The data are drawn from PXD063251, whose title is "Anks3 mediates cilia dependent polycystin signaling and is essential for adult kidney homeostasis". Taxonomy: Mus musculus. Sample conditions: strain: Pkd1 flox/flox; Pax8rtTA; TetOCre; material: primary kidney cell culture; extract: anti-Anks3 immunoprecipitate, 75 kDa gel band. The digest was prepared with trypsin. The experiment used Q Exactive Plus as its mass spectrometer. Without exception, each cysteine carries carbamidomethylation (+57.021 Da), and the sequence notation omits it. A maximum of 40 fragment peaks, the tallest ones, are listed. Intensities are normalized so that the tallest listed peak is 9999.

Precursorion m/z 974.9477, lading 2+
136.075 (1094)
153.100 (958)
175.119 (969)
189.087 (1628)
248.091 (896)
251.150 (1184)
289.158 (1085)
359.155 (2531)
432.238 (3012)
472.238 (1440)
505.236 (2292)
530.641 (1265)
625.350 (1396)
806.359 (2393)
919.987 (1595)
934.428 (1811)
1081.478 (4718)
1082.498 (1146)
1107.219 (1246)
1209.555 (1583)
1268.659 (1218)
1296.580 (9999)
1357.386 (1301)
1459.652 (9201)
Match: STSTLYSQFQTAESENR (secure, 99%)
Modifications: none
Theoretical neutral mass: 1947.8810 Da
Error: -0.1 ppm
Explained intensity: 73%
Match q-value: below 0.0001
Protein match: Myotubularin-related protein 5 (Sbf1, Q6ZPE2)
Location: 1746-1762
Order taken from the database: S1-T2, S3-L5, T11-E13, S14-E15
Ion assignments:
m/z 175.119: y1
m/z 289.158: y2
m/z 505.236: y4
m/z 806.359: y7
m/z 934.428: y8
m/z 1081.478: y9
m/z 1209.555: y10
m/z 1296.580: y11
m/z 1459.652: y12
m/z 189.087: b2
m/z 359.155: b4-18
m/z 472.238: b5-18
m/z 136.075: imm Y